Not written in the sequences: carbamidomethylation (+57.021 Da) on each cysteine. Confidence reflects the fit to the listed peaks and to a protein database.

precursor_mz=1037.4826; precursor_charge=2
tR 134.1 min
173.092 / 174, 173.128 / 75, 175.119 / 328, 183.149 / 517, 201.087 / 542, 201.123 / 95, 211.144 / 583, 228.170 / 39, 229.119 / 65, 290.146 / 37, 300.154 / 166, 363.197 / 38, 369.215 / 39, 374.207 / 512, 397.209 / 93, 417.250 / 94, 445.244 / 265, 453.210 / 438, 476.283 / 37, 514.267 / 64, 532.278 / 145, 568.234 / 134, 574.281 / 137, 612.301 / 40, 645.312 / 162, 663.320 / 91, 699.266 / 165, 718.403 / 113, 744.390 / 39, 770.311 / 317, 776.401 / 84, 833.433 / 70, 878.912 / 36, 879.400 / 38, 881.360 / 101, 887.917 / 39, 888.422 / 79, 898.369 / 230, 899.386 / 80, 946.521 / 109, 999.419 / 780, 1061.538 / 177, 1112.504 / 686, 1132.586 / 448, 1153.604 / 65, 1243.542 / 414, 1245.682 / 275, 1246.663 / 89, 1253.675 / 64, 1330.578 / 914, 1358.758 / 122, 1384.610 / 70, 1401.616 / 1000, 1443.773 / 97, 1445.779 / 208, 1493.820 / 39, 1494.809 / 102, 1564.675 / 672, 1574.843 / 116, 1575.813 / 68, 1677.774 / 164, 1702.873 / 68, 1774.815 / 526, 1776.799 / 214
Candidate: AEVPLYASMLTQAMDYDR
Estimated confidence: 0.99
Could also be: -
Elemental formula: C90H140N22O30S2 | Mass error: -2.0 ppm | Bond coverage: 15 of 17 | Source protein: Antigen 43 (flu, P39180) | Position in protein: 708-725 | Protein's organism: Escherichia coli | Precursor neutral mass: 2072.951 Da | Residues whose order the peaks leave open: A1-E2, A13-M14
Labelled peaks: 173.092 (a2) | 175.119 (y1) | 183.149 (internal-PL-CO) | 201.087 (b2) | 201.123 (internal-EV-CO) | 211.144 (internal-PL) | 229.119 (internal-EV) | 290.146 (y2) | 300.154 (b3) | 369.215 (a4) | 374.207 (internal-PLY) | 397.209 (b4) | 445.244 (internal-PLYA) | 453.210 (y3) | 532.278 (internal-PLYAS) | 568.234 (y4) | 663.320 (internal-PLYASM) | 744.390 (b7) | 770.311 (y6) | 878.912 (y15-H2O(2+)) | 879.400 (y15-NH3(2+)) | 887.917 (y15(2+)) | 888.422 (y15(2+) M+1) | 898.369 (y7) | 999.419 (y8) | 1112.504 (y9) | 1243.542 (y10) | 1330.578 (y11) | 1401.616 (y12) | 1564.675 (y13) | 1677.774 (y14) | 1774.815 (y15)

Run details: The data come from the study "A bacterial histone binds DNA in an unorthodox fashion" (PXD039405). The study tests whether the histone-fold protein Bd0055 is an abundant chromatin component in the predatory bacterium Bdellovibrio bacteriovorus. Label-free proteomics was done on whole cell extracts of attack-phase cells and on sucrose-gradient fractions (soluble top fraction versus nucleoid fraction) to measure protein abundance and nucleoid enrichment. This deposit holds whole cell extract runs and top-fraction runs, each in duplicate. Sample conditions: organism: Bdellovibrio bacteriovorus; material: cells; extract: whole cell extract; method: Q Exactive, HCD, 120 min gradient. The protease here was trypsin. Which fragmentation method? HCD.